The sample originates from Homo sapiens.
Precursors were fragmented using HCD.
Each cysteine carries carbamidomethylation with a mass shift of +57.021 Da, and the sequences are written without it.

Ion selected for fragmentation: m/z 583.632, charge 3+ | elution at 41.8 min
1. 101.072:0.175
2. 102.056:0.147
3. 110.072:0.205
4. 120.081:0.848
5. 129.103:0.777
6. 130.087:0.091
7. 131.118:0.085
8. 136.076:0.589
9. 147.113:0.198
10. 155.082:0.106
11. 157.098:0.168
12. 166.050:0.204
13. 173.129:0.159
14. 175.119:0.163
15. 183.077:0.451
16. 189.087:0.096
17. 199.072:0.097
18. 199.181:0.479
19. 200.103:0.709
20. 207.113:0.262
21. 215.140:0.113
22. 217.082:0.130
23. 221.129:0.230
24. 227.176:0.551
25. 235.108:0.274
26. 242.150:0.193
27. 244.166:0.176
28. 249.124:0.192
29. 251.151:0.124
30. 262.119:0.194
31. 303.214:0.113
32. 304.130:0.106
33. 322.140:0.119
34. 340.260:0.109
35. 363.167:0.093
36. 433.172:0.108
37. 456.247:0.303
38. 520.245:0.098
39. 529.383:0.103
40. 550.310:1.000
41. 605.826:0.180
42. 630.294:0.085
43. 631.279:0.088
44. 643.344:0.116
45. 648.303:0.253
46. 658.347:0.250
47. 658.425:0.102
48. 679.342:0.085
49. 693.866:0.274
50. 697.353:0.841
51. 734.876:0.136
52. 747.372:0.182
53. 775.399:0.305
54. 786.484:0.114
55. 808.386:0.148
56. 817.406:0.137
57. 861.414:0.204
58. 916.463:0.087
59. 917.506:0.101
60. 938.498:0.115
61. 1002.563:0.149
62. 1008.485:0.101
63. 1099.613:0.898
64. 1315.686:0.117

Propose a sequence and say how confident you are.
AQYASEPSEQELLRK [near certain]

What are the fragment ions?
imm. Q = 101.072 | imm. E = 102.056 | y1-18 = 129.103 | y1-17 = 130.087 | imm. Y = 136.076 | y1 = 147.113 | b2-17 = 183.077 | b2 = 200.103 | y2 = 303.214 | int YAS-18 = 304.130 | int YAS = 322.140 | b3 = 363.167 | y4 = 529.383 | y9^2+ = 550.310 | y10-18^2+ = 605.826 | y11^2+ = 658.347 | y5 = 658.425 | y12^2+ = 693.866 | y13^2+ = 775.399 | y6 = 786.484 | y8 = 1002.563 | y9 = 1099.613 | y11 = 1315.686

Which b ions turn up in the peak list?
b2 and b3.

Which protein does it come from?
NADPH--cytochrome P450 reductase (POR, P16435), residues 390 to 404.